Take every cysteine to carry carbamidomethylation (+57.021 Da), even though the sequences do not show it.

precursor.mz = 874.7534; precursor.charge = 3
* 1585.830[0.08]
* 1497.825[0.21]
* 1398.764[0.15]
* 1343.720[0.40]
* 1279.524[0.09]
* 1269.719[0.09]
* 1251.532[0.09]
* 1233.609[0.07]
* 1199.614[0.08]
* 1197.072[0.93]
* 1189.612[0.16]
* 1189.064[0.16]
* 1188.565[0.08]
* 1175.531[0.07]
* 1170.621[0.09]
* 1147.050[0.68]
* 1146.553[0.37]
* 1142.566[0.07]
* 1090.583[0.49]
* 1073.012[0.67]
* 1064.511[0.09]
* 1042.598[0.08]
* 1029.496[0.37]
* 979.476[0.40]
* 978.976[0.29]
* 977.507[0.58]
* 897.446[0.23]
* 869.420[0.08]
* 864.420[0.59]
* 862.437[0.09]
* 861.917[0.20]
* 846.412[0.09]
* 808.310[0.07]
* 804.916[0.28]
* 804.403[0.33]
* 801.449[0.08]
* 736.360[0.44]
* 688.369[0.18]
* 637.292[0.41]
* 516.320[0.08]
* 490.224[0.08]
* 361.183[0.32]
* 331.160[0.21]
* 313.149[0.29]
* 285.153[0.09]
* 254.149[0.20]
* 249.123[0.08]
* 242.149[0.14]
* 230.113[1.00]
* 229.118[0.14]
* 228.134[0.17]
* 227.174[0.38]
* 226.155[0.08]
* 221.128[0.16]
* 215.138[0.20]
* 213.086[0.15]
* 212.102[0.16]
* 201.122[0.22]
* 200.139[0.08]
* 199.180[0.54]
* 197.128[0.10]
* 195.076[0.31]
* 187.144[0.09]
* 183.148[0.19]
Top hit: TQTFSTYADNQPGVLIQVFEGER plus a sodium ion in place of a proton (+21.982 Da), site not determined (90%)
Source protein: Protein heat shock protein Hsp70 (HSP70A, B7FQ84); Neutral mass: 2621.238 Da
Fragment matches:
* 1585.830[0.08] "y14+"
* 1497.825[0.21] "unassigned"
* 1398.764[0.15] "unassigned"
* 1343.720[0.40] "y12+"
* 1279.524[0.09] "b11+"
* 1269.719[0.09] "unassigned"
* 1251.532[0.09] "unassigned"
* 1233.609[0.07] "unassigned"
* 1199.614[0.08] "unassigned"
* 1197.072[0.93] "y21++"
* 1189.612[0.16] "unassigned"
* 1189.064[0.16] "y21-NH3++ isotope"
* 1188.565[0.08] "y21-NH3++"
* 1175.531[0.07] "unassigned"
* 1170.621[0.09] "unassigned"
* 1147.050[0.68] "y20++ isotope"
* 1146.553[0.37] "y20++"
* 1142.566[0.07] "unassigned"
* 1090.583[0.49] "y9+"
* 1073.012[0.67] "y19++"
* 1064.511[0.09] "y19-NH3++"
* 1042.598[0.08] "unassigned"
* 1029.496[0.37] "y18++"
* 979.476[0.40] "y17++ isotope"
* 978.976[0.29] "y17++"
* 977.507[0.58] "y8+"
* 897.446[0.23] "y16++"
* 869.420[0.08] "unassigned"
* 864.420[0.59] "y7+"
* 862.437[0.09] "unassigned"
* 861.917[0.20] "y15++"
* 846.412[0.09] "y7-H2O+"
* 808.310[0.07] "unassigned"
* 804.916[0.28] "unassigned"
* 804.403[0.33] "unassigned"
* 801.449[0.08] "unassigned"
* 736.360[0.44] "y6+"
* 688.369[0.18] "unassigned"
* 637.292[0.41] "y5+"
* 516.320[0.08] "unassigned"
* 490.224[0.08] "y4+"
* 361.183[0.32] "y3+"
* 331.160[0.21] "b3+"
* 313.149[0.29] "b3-H2O+"
* 285.153[0.09] "unassigned"
* 254.149[0.20] "internal PGV"
* 249.123[0.08] "internal TF"
* 242.149[0.14] "internal IQ"
* 230.113[1.00] "b2+"
* 229.118[0.14] "unassigned"
* 228.134[0.17] "internal QV"
* 227.174[0.38] "internal LI"
* 226.155[0.08] "unassigned"
* 221.128[0.16] "internal TF-CO"
* 215.138[0.20] "unassigned"
* 213.086[0.15] "b2-NH3+"
* 212.102[0.16] "b2-H2O+"
* 201.122[0.22] "unassigned"
* 200.139[0.08] "internal QV-CO"
* 199.180[0.54] "internal LI-CO"
* 197.128[0.10] "unassigned"
* 195.076[0.31] "unassigned"
* 187.144[0.09] "unassigned"
* 183.148[0.19] "unassigned"

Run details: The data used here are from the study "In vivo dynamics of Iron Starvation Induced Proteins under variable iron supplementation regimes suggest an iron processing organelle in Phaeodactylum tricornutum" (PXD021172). Species sampled: Phaeodactylum tricornutum. Conditions of this sample: material: cells. The proteins underwent trypsin digestion. MS used: Q Exactive Plus.